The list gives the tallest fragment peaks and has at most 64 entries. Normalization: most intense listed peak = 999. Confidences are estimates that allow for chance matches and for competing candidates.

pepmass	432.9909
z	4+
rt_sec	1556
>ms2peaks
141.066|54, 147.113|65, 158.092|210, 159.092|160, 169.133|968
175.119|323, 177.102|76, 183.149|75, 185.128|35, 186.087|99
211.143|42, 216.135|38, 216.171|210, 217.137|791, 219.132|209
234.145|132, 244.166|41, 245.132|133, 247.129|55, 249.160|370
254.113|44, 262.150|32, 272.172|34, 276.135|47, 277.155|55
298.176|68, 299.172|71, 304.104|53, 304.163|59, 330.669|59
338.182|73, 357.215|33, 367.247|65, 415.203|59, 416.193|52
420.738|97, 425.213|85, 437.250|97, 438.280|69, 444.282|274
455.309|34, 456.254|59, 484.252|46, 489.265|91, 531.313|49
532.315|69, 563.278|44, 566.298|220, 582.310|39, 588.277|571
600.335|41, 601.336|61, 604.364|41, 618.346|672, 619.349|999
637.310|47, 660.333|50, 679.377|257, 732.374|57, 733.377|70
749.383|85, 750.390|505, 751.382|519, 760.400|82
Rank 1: RPIAQWHSLRPPDR (prob. 90%)
Modified residues: none | Theoretical neutral mass: 1727.9332 Da | Bond coverage: 7 of 13 | From protein: Synaptotagmin-5 (SYT5, A4IFJ2) | Location: 366-379
Assigned peaks:
- 158.09: y1-NH3
- 159.09: Imm-W
- 175.12: y1
- 367.25: b3
- 420.74: y7 2+
- 438.28: b4
- 484.25: y4
- 489.27: y8 2+
- 582.31: y9 2+
Likely also present: IMSSPLSK, 2+, precursor 431.74. Ions: y1 147.11, y2 234.15, b2 245.13, y4 444.28, y5 531.31, y6 618.35, y7 749.38

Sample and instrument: The sample material stems from Bos taurus. The proteins underwent trypsin digestion. Instrument used: Q Exactive HF. Fragmentation used: HCD.